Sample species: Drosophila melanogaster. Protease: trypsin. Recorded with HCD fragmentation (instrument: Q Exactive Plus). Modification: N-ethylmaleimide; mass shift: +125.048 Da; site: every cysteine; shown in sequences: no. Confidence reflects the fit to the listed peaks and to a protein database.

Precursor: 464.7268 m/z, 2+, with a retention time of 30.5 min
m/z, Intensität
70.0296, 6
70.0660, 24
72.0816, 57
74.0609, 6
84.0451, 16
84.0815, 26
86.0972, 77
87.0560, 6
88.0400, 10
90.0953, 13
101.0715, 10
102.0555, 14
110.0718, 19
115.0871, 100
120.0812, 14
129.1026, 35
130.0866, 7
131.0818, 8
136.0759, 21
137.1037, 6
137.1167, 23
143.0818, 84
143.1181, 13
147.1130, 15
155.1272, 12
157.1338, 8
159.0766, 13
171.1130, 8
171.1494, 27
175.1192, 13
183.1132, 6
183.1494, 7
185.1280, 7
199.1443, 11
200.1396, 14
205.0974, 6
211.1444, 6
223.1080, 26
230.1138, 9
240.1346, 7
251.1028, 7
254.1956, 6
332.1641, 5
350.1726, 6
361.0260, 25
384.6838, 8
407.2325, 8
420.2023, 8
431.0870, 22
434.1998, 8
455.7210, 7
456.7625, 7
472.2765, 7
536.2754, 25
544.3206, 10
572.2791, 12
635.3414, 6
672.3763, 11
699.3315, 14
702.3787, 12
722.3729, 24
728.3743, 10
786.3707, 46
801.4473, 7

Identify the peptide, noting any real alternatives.
AASYEM[+15.9949]LK [secure]

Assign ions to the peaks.
m/z 115.0871: a2
m/z 143.0818: b2
m/z 86.0972: L/I immonium
m/z 786.3707: y6
m/z 129.1026: y1-H2O
m/z 84.0815: K-NH3 immonium
m/z 536.2754: y4
m/z 722.3729: y6-CH4SO
m/z 136.0759: Y immonium
m/z 84.0451: E-H2O immonium
m/z 147.1130: y1
m/z 102.0555: E immonium
m/z 230.1138: b3
m/z 420.2023: y7-H2O++
m/z 384.6838: y6-H2O++
m/z 407.2325: y3
m/z 472.2765: y4-CH4SO
m/z 455.7210: precursor-H2O++
m/z 130.0866: y1-NH3
m/z 350.1726: y5++
m/z 635.3414: y5-CH4SO